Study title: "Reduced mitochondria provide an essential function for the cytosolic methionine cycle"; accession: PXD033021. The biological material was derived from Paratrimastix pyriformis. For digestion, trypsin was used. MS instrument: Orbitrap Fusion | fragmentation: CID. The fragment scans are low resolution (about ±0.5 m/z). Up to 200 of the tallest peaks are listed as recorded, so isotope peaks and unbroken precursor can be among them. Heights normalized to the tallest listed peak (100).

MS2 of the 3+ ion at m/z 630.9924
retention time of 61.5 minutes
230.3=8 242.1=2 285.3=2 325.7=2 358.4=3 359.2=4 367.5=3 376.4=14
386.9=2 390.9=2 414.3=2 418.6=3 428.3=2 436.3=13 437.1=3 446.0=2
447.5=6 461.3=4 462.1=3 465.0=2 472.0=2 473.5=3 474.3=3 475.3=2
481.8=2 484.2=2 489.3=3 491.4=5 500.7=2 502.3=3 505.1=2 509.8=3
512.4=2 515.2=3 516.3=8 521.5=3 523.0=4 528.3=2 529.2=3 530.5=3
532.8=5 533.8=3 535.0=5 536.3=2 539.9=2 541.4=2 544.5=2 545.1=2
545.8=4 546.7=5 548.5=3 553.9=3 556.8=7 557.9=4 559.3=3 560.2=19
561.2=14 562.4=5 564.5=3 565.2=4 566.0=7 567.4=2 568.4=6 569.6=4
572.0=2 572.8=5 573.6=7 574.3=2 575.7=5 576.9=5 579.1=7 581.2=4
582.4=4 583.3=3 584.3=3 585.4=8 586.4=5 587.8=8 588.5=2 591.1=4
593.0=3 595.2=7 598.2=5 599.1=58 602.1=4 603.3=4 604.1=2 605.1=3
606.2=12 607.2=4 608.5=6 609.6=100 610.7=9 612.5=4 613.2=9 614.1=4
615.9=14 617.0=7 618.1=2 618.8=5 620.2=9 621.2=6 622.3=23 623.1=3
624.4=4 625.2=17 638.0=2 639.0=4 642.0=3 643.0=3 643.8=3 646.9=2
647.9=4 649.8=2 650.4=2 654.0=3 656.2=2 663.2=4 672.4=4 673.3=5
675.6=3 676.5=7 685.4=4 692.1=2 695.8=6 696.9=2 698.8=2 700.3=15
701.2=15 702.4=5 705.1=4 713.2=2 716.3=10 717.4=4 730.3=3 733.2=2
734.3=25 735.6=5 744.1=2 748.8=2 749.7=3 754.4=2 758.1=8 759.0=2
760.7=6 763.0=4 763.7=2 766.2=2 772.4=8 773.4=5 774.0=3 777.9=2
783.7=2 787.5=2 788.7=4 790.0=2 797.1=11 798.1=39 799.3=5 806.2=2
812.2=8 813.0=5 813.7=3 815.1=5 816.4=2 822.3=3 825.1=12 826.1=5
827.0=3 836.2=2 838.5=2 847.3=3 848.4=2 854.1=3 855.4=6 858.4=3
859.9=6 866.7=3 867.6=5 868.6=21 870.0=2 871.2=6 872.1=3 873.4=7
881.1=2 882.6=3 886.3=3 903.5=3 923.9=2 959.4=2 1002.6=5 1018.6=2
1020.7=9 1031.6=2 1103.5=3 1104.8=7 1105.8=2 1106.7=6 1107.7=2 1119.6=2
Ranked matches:
#1 [TMT6plex]-DEQAVTFHQDDK[TMT6plex] 99%
Modifications: a TMT 6/10/11-plex tag on the N-terminus and a TMT 6/10/11-plex tag on K12
Precursor error: +1.5 ppm
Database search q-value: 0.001
Source protein: U3 small nucleolar RNA-associated protein 12 (PAPYR_6107, A0ABQ8UIC0)
Location: 1026-1037
Organism: Paratrimastix pyriformis
Precursor neutral mass: 1889.955 Da
Peptide ends: one end was not made by the enzyme
Ion assignments: y1 at 376.4 | y5++ at 436.3 | y11+++ at 516.3 | y7++ at 560.2 | y3 at 606.2 | y3 isotope at 607.2 | y8++ at 609.6 | precursor-H2O+++ at 625.2 | b4 at 673.3 | y4-H2O at 716.3 | y4-H2O isotope at 717.4 | y4 at 734.3 | b5 at 772.4 | b5 isotope at 773.4 | b6 at 873.4 | b7 at 1020.7